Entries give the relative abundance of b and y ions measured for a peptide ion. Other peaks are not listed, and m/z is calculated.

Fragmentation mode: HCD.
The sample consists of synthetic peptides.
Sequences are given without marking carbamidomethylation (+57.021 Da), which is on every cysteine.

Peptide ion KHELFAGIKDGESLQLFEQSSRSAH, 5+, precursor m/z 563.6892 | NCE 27
(156.077,463) y1
(266.161,49) b2
(328.182,24) b5^2
(350.165,61) y9^3
(363.700,24) b6^2
(386.688,97) y7^2
(387.860,49) y10^3
(395.204,24) b3
(430.546,49) y11^3
(442.566,24) b12^3
(448.753,24) b8^2
(451.210,231) y8^2
(471.577,73) b13^3
(508.288,61) b4
(509.272,37) b14^3
(524.744,901) y9^2
(551.958,49) b15^3
(581.286,999) y10^2
(597.615,61) y16^3
(644.311,122) y6
(645.315,475) y11^2
(655.356,61) b5
(663.346,158) b12^2
(697.015,37) y19^3
(706.862,804) b13^2
(724.376,24) b19^3
(726.393,61) b6
(763.404,402) b14^2
(772.370,85) y7
(783.415,49) b7
(809.895,24) y14^2
(827.433,292) b15^2
(896.499,122) b8
(901.412,73) y8
(1048.481,49) y9

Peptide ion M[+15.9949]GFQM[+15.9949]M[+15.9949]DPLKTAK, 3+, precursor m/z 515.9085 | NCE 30
(147.113,849) y1
(205.064,300) b2
(218.150,250) y2
(319.198,310) y3
(329.218,999) y6^2
(352.133,270) b3
(386.732,70) y7^2
(447.293,270) y4
(460.250,270) y8^2
(480.191,110) b4
(533.767,569) y9^2
(560.377,70) y5
(597.797,290) y10^2
(657.429,819) y6
(671.331,310) y11^2
(699.841,549) y12^2
(772.456,190) y7
(889.289,50) b7
(919.492,60) y8

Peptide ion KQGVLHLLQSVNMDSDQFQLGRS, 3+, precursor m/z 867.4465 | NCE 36
(106.050,183) y1
(257.161,141) b2
(262.151,99) y2
(319.172,999) y3
(332.200,999) b6^2
(388.742,689) b7^2
(413.251,141) b4
(432.257,774) y4
(445.285,380) b8^2
(509.314,689) b9^2
(526.335,324) b5
(552.830,535) b10^2
(560.315,689) y5
(602.364,225) b11^2
(659.385,295) b12^2
(663.394,873) b6
(707.383,675) y6
(724.906,99) b13^2
(776.478,549) b7
(835.442,873) y7
(883.449,56) b16^2
(889.562,366) b8
(950.469,324) y8
(1017.620,169) b9
(1037.501,844) y9
(1104.652,56) b10
(1152.528,605) y10
(1203.721,84) b11
(1283.568,183) y11
(1397.611,281) y12

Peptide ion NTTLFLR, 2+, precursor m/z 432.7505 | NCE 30
(175.119,240) y1
(216.098,260) b2
(274.681,30) y4^2
(288.203,150) y2
(317.146,10) b3
(435.271,629) y3
(548.355,729) y4
(649.403,999) y5
(750.451,100) y6

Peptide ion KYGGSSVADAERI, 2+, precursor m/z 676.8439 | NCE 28
(288.203,80) y2
(292.166,240) b2
(349.187,50) b3
(417.246,20) y3
(488.283,480) y4
(493.241,60) b5
(531.265,10) y11^2
(533.246,20) b11^2
(580.273,40) b6
(603.310,100) y5
(611.297,150) b12^2
(612.796,150) y12^2
(674.347,260) y6
(679.341,100) b7
(750.378,40) b8
(773.415,100) y7
(860.447,160) y8
(865.405,270) b9
(947.479,100) y9
(1004.501,160) y10
(1061.522,999) y11
(1065.485,60) b11
(1224.585,819) y12

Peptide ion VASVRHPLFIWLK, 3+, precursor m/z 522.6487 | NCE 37
(147.113,999) y1
(171.113,403) b2
(258.145,89) b3
(260.197,805) y2
(325.690,104) b6^2
(374.217,104) b7^2
(430.759,597) b8^2
(446.276,671) y3
(458.786,104) y7^2
(504.293,835) b9^2
(513.314,790) b5
(559.360,164) y4
(560.835,149) b10^2
(605.366,75) y9^2
(650.373,984) b6
(698.417,328) y11^2
(706.429,477) y5
(733.935,403) y12^2
(819.513,164) y6
(860.510,134) b8
(916.565,164) y7
(1007.578,253) b9
(1120.663,194) b10

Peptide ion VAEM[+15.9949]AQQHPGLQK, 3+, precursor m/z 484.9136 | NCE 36
(147.113,170) y1
(171.113,340) b2
(271.668,50) y5^2
(275.171,100) y2
(300.155,50) b3
(340.198,20) y6^2
(388.255,60) y3
(445.277,140) y4
(468.257,20) y8^2
(503.775,120) y9^2
(542.330,999) y5
(577.293,70) y10^2
(641.814,10) y11^2
(679.389,150) y6
(807.447,60) y7
(935.506,50) y8
(1006.543,130) y9
(1008.457,10) b9
(1153.578,10) y10

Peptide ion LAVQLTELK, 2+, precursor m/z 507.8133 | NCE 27
(147.113,60) y1
(185.128,779) b2
(260.197,130) y2
(284.197,140) b3
(366.219,60) y6^2
(389.239,60) y3
(412.255,80) b4
(415.753,509) y7^2
(451.271,30) y8^2
(490.287,250) y4
(525.340,30) b5
(603.371,569) y5
(731.430,789) y6
(755.430,30) b7
(830.498,999) y7
(868.514,10) b8
(901.535,470) y8

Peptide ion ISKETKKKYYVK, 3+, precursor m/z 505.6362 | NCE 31
(147.113,120) y1
(201.123,70) b2
(246.181,30) y2
(350.705,10) y5^2
(408.253,30) b7^2
(409.245,10) y3
(414.753,20) y6^2
(458.261,30) b4
(472.300,20) b8^2
(529.324,40) y8^2
(572.308,40) y4
(593.845,100) y9^2
(635.364,20) b10^2
(657.893,280) y10^2
(684.898,150) b11^2
(687.404,10) b6
(700.403,50) y5
(701.409,999) y11^2
(828.498,20) y6
(1057.641,20) y8
(1186.683,10) y9

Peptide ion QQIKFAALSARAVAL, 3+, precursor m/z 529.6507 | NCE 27
(132.102,849) y1
(203.139,390) y2
(257.124,90) b2
(302.207,30) y3
(358.708,20) b6^2
(370.208,60) b3
(394.227,50) b7^2
(400.753,50) y8^2
(450.769,50) b8^2
(494.285,50) b9^2
(529.346,70) y5
(600.383,270) y6
(607.854,20) b11^2
(643.372,60) b12^2
(665.914,40) y13^2
(687.415,999) y7
(692.907,180) b13^2
(716.409,30) b6
(787.446,130) b7
(800.499,250) y8
(871.536,130) y9
(1089.641,30) y11

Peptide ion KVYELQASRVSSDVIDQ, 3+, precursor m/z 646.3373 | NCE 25
(147.076,400) y1
(262.103,759) y2
(375.187,60) y3
(520.277,30) b4
(538.298,20) b9^2
(587.833,30) b10^2
(631.349,40) b11^2
(633.361,20) b5
(674.865,30) b12^2
(732.378,350) b13^2
(761.419,20) b6
(773.889,10) y14^2
(781.912,999) b14^2
(838.454,819) b15^2
(895.968,719) b16^2

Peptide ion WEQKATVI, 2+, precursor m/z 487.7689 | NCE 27
(132.102,999) y1
(231.170,290) y2
(316.129,410) b2
(372.687,70) b6^2
(444.188,100) b3
(531.350,150) y5
(643.320,80) b5
(659.409,500) y6
(744.367,500) b6
(788.451,460) y7
(843.436,509) b7